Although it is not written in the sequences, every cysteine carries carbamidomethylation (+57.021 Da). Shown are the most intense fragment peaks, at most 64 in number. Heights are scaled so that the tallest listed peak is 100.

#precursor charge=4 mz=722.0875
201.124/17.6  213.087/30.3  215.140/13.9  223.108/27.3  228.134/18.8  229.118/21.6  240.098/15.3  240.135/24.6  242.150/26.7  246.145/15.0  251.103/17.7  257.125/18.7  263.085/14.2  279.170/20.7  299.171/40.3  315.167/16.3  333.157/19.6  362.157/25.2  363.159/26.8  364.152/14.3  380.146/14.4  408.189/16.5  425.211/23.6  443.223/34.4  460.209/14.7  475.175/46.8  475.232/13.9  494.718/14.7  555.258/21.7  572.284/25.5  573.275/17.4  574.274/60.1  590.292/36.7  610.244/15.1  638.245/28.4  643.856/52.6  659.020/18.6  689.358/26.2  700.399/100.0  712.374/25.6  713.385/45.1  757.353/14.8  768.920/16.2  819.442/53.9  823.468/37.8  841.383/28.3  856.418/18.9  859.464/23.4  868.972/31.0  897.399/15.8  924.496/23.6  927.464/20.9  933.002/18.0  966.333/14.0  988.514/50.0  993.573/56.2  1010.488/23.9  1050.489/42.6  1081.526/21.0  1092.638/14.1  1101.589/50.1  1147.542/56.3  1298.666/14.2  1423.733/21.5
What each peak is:
mz,ion
841.383,y14++
1010.488,y8
897.399,y7
494.718,b8-H2O++
460.209,b7++
Candidate: RHEAYFDSVVPDKNGCLDLSEFMR - 0.60

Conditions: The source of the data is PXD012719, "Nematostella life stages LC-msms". The sample was sourced from Nematostella vectensis. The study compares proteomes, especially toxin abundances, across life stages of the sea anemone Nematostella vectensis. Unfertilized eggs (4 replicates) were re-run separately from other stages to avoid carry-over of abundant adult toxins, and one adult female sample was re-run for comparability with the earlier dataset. Proteins were proteolysed with trypsin. Spectra were acquired by HCD fragmentation; the instrument was Q Exactive.